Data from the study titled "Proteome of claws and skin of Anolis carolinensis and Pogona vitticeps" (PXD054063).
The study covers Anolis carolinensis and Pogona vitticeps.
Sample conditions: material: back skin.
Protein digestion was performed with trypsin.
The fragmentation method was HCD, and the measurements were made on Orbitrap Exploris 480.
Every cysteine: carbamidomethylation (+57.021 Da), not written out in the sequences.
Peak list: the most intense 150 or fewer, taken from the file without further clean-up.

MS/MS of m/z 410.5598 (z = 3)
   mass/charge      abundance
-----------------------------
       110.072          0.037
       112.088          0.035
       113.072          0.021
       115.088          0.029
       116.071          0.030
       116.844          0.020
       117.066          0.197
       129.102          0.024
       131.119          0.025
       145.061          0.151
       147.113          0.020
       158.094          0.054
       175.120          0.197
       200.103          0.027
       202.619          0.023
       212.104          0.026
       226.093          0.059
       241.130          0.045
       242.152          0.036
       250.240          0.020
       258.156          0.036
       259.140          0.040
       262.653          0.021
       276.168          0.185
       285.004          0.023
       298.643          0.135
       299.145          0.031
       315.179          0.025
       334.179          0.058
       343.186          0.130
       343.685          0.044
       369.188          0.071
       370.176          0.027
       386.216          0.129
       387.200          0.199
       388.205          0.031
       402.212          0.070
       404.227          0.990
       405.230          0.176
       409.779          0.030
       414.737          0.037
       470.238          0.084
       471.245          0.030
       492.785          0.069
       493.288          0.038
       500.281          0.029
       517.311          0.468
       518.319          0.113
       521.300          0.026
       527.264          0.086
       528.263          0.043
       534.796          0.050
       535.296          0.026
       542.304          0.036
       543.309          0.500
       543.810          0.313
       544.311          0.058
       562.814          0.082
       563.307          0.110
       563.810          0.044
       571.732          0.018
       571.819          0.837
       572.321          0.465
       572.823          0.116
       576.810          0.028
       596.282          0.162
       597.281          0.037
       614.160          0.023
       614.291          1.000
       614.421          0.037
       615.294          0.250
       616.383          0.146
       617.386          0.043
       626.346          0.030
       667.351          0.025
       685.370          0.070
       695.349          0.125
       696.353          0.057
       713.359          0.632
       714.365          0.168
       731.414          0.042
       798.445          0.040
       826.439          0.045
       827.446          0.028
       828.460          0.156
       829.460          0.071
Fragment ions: 175.120 y1 +R; 276.168 y2 +T; 404.227 y3 +Q; 202.619 y3++; 517.311 y4 +I; 616.383 y5 +V; 731.414 y6 +D; 828.460 y7 +P; 414.737 y7++; 492.785 y8++ +R; 543.309 y9++ +T; 571.819 y10++ +G; 145.061 b2 +SG; 402.212 b4 +TR; 614.291 b6 +PD; 713.359 b7 +V; 826.439 b8 +I; 158.094 y1-NH3; 258.156 y2-H2O; 259.140 y2-NH3; 386.216 y3-H2O; 387.200 y3-NH3; 500.281 y4-NH3; 534.796 y9-NH3++; 562.814 y10-H2O++; 563.307 y10-NH3++; 241.130 b5-H2O++; 596.282 b6-H2O; 298.643 b6-H2O++; 695.349 b7-H2O; 117.066 a2; 685.370 a7; 798.445 a8; 242.152 int. IQ; 315.179 int. GTR; 369.188 int. RPD; 470.238 int. TRPD; 112.088 imm. R-NH3; 299.145 b6-H2O++ isotope; 388.205 y3-NH3 isotope; 405.230 y3 isotope; 471.245 int. TRPD isotope; 493.288 y8++ isotope; 518.319 y4 isotope; 535.296 y9-NH3++ isotope; 543.810 y9++ isotope; 544.311 y9++ 2nd isotope; 563.810 y10-NH3++ isotope; 572.321 y10++ isotope; 572.823 y10++ 2nd isotope; 597.281 b6-H2O isotope; 615.294 b6 isotope; 617.386 y5 isotope; 696.353 b7-H2O isotope; 714.365 b7 isotope; 827.446 b8 isotope; 829.460 y7 isotope
Suggested sequence: SGTRPDVIQTR
Confidence: almost certain, 99%
Competing matches: n/a
Molecular formula: C50H88N18O18
Matched intensity: 90%
Bond coverage: 10 of 10
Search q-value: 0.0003